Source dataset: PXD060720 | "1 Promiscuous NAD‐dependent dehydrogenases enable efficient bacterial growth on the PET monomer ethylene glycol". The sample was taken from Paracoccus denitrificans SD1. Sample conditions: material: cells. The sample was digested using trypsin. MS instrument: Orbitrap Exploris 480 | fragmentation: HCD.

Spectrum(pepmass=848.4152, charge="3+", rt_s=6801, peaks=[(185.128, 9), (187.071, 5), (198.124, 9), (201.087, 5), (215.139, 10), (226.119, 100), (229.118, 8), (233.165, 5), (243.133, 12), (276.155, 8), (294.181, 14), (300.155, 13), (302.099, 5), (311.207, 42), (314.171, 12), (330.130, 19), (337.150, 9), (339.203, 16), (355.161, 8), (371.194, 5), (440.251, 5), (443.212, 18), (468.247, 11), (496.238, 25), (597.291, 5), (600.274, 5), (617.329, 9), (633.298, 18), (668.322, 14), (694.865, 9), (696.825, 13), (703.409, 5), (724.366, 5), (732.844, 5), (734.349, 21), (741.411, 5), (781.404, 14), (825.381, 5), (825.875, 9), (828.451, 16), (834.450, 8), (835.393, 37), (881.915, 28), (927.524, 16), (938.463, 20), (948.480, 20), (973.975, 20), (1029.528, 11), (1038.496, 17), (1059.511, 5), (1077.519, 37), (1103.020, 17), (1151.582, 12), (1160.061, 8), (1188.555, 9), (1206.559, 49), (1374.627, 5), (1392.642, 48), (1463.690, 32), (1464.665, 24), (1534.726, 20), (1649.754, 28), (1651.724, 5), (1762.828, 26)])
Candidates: {"GPALEEAILDAAWEELTTHGYEK": "99%"}
Formula: C114H171N27O39
Intensity explained: 83%
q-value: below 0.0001
Protein's organism: Paracoccus denitrificans
Precursor neutral mass: 2542.224 Da
Annotation:
276.155 y2+
496.238 y4+
633.298 y5+
734.349 y6+
835.393 y7+
948.480 y8+
1077.519 y9+
1206.559 y10+
1392.642 y11+
696.825 y11++
1463.690 y12+
1534.726 y13+
1649.754 y14+
825.381 y14++
1762.828 y15+
881.915 y15++
938.463 y16++
973.975 y17++
1038.496 y18++
1103.020 y19++
226.119 b3+
339.203 b4+
468.247 b5+
597.291 b6+
668.322 b7+
781.404 b8+
1151.582 b12+
1059.511 y9-H2O+
1188.555 y10-H2O+
1374.627 y11-H2O+
198.124 a3+
311.207 a4+
440.251 a5+
185.128 internal AL
187.071 internal DA
201.087 internal EA
215.139 internal LT
229.118 internal LD
243.133 internal LE
300.155 internal LDA
314.171 internal ALE
330.130 internal EEA
371.194 internal LDAA
443.212 internal ALEE